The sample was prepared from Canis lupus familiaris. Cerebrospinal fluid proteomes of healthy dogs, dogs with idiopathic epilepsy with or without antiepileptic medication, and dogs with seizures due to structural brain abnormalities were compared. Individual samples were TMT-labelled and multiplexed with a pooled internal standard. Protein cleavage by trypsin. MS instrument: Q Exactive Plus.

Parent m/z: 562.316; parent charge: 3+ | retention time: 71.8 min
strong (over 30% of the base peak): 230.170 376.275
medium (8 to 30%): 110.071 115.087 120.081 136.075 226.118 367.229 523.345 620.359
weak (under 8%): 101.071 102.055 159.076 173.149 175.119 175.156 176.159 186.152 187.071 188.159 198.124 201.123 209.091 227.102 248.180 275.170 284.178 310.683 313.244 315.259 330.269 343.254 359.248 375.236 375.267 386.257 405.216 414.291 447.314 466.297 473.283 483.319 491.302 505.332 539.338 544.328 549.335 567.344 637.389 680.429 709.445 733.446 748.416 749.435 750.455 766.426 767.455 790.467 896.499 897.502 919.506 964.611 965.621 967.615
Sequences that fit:
  FK(+229.16)DLGEENFK(+229.16) [99%]
Molecular formula: C72[13C]8H123N15[15N]2O22 | Monoisotopic mass: 1683.9238 Da | Share of listed intensity explained: 60% | Backbone bonds with an ion: 8 of 9 | Protein match: Albumin (ALB, P02768) | Taxon: Homo sapiens | Residues whose order the peaks leave open: F1-K2
Identified fragments: 376.275 y1; 523.345 y2; 637.389 y3; 766.426 y4; 505.332 b2; 620.359 b3; 310.683 b3++; 733.446 b4; 367.229 b4++; 790.467 b5; 919.506 b6; 359.248 y1-NH3; 748.416 y4-H2O; 159.076 internal GE-CO; 187.071 internal GE; 102.055 immonium E; 120.081 immonium F; 230.170 intact tag